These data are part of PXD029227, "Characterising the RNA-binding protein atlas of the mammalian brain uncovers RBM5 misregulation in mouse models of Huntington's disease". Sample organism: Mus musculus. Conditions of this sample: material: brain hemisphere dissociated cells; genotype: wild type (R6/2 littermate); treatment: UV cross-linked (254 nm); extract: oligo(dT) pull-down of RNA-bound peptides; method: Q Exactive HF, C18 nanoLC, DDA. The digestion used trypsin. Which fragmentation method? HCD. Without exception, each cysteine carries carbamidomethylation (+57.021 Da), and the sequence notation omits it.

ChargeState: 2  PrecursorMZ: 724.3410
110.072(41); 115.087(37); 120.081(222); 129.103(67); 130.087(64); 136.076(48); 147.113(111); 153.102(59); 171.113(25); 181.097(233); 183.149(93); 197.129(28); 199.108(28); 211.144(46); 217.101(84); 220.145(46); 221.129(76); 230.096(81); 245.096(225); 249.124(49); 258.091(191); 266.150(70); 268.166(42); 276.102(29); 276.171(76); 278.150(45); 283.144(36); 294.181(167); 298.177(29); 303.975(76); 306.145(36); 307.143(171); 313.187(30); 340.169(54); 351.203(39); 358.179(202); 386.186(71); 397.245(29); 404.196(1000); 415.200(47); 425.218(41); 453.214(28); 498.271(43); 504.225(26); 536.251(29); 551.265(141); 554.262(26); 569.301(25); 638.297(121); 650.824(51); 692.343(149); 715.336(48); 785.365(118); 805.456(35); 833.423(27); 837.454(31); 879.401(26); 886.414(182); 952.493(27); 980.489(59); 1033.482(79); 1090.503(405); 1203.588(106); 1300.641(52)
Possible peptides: {"M[Oxidation]PLGFTFSFPCK": "very strong"}
Modifications: oxidation on M1 | Formula: C68H98N14O17S2 | Calculated monoisotopic mass: 1446.6676 Da | Matched intensity: 84% | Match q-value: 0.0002 | From protein: Hexokinase-1 (Hk1, P17710) | Organism: Mus musculus | Neutral mass: 1446.667 Da
Annotation:
120.081 immonium F
129.103 y1-H2O
130.087 y1-NH3
147.113 y1
171.113 int(LG)
181.097 b2-CH4SO
183.149 int(PL-CO)
211.144 int(PL)
217.101 a2
221.129 int(FT-CO)
230.096 int(PC-CO)
245.096 b2
249.124 int(FT)
258.091 int(PC)
268.166 int(PLG)
294.181 b3-CH4SO
306.145 int(GFT)
307.143 y2
340.169 b3-H2O
351.203 b4-CH4SO
358.179 b3
386.186 y3-H2O
404.196 y3
415.200 b4
453.214 int(GFTF)
498.271 b5-CH4SO
551.265 y4
638.297 y5
650.824 y11²⁺
692.343 parent-CH4SO²⁺
715.336 parent-H2O²⁺
785.365 y6
833.423 b8-CH4SO
879.401 b8-H2O
886.414 y7
980.489 b9-CH4SO
1033.482 y8
1090.503 y9
1203.588 y10
1300.641 y11